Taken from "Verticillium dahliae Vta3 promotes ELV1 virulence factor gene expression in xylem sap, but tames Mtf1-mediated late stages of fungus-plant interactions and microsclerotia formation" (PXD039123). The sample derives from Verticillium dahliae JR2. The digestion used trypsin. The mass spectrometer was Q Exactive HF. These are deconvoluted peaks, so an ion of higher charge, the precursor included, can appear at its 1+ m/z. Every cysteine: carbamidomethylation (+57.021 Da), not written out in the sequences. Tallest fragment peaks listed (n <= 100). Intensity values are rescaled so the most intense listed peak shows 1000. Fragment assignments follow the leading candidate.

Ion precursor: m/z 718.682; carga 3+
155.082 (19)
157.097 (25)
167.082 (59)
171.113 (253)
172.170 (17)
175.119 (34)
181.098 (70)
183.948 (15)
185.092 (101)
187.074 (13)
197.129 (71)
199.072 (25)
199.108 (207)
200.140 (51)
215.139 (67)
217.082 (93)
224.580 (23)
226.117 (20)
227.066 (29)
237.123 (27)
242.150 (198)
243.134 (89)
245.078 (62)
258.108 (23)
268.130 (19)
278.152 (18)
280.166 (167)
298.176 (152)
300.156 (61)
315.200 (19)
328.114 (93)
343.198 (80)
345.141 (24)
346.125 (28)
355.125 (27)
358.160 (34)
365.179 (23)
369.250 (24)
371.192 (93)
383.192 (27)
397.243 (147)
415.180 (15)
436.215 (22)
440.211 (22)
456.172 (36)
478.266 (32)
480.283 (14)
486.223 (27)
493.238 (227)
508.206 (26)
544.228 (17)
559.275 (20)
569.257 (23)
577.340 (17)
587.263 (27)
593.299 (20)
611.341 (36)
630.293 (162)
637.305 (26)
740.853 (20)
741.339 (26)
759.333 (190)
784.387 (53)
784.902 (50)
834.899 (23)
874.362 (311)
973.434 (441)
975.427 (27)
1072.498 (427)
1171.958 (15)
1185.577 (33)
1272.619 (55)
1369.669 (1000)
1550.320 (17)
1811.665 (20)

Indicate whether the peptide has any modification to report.
Modifications to report: none.

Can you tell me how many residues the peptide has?
Its length is 21 residues.

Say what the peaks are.
  175.12 y1 +R
  436.22 y4 +SSS
  493.24 y5 +G
  630.29 y6 +H
  759.33 y7 +E
  874.36 y8 +D
  973.43 y9 +V
  1072.50 y10 +V
  1185.58 y11 +I
  593.30 y11^2
  1272.62 y12 +S
  1369.67 y13 +P
  784.39 y15^2 +PT
  834.90 y16^2 +T
  242.15 b3 +AGI
  371.19 b4 +E
  486.22 b5 +D
  587.26 b6 +T
  741.34 y7-H2O
  569.26 b6-H2O
  343.20 a4
  559.28 a6
  157.10 int. PS-CO
  167.08 int. PS-H2O
  171.11 int. GI
  181.10 int. TP-H2O
  185.09 int. PS
  199.07 int. DT-H2O
  199.11 int. TP
  215.14 int. IE-CO
  217.08 int. DT
  227.07 int. ED-H2O
  243.13 int. IE
  245.08 int. ED
  280.17 int. PSI-H2O
  298.18 int. PSI
  300.16 int. GIE
  328.11 int. EDT-H2O
  346.13 int. EDT
  358.16 int. IED
  383.19 int. PTPS
  397.24 int. PSIV
  415.18 int. GIED
  611.34 int. PSIVVD

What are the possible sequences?
AGIEDTPTPSIVVDEHGSSSR, probability 99%

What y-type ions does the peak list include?
y1, y4, y5, y6, y7, y8, y9, y10, y11, y12, y13, y15 and y16.

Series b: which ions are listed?
b3, b4, b5 and b6.